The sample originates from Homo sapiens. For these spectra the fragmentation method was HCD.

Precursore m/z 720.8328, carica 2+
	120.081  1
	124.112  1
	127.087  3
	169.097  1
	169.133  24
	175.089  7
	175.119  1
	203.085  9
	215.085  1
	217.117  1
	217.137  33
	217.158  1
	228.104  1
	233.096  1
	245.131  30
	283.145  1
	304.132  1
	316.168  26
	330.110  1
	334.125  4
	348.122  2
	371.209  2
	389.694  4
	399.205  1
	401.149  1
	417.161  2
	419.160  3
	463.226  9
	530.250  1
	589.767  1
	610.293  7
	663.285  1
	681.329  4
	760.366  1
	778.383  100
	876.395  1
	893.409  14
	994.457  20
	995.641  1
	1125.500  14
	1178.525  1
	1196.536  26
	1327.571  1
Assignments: 175.119 y1, 463.226 y5, 610.293 y6, 681.329 y7, 778.383 y8, 389.694 y8^2+, 893.409 y9, 994.457 y10, 1125.500 y11, 1196.536 y12, 1327.571 y13, 245.131 b2, 316.168 b3, 663.285 b6, 760.366 y8-H2O, 1178.525 y12-H2O, 589.767 y12-H2O^2+, 530.250 b5-H2O, 217.137 a2, 169.097 int PA, 175.089 int MA-CO, 203.085 int MA, 215.085 int MT-H2O, 233.096 int MT, 304.132 int AMT, 330.110 int MTD-H2O, 334.125 int MAM, 348.122 int MTD, 419.160 int AMTD, 120.081 immonium F
Candidate peptides:
- IMAMTDPAFGSSGR [0.99]
Formula: C60H97N17O20S2 | Matched intensity: 89% | Backbone bonds with an ion: 10 of 13 | Taxon: Homo sapiens